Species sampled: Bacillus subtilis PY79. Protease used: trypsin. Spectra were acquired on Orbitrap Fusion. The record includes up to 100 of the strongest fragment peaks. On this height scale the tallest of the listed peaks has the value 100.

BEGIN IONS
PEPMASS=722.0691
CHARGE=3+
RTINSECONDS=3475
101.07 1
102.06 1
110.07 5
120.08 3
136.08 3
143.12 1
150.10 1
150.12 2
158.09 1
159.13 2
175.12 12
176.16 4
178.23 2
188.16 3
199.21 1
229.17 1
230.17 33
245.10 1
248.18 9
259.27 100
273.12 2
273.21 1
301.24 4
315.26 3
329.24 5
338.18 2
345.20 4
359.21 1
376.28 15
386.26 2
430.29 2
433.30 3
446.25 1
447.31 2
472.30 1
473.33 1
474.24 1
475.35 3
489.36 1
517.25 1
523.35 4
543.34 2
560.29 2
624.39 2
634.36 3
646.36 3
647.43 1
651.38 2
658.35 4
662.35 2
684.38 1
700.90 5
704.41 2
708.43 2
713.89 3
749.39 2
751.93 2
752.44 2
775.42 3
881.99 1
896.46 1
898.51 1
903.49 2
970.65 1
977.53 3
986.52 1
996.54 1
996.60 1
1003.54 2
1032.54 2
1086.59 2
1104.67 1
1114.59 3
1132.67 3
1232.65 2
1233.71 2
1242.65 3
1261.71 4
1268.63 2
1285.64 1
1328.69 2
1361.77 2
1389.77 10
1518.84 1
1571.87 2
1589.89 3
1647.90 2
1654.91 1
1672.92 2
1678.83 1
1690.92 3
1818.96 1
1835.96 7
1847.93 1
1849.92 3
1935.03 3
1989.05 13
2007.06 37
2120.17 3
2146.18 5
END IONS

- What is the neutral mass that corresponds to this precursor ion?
  2163.185 Da; that is (m/z − 1.00728) times 3.

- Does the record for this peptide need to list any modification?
  Yes. Modification(s): a TMT 6/10/11-plex tag on the N-terminus and a TMT 6/10/11-plex tag on K6.

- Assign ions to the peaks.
  imm. Q: 101.07
imm. E: 102.06
y1-NH3: 158.09
y1: 175.12
tag ion: 230.17
y2-NH3: 273.12
a1: 301.24
b1: 329.24
b2: 430.29
b4: 646.36
y6: 662.35
b9²⁺: 751.93
y8: 903.49
y9: 1032.54
a6: 1104.67
b6: 1132.67
a7: 1233.71
b7: 1261.71
a8: 1361.77
b8: 1389.77
y11: 1518.84
b10-H2O: 1571.87
b10: 1589.89
b11-H2O: 1672.92
b11: 1690.92
y14: 1835.96

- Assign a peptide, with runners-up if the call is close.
  (tmt)-VTSEEK(tmt)EQLSTAIDR, probability 0.99

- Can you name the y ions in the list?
  y1, y6, y8, y9, y11 and y14.

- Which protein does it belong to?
  Protein mistic (mstX, Q5BU39), residues 29 to 43.

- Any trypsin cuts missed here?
  The missed-cleavage count is 1, with no cut after K6.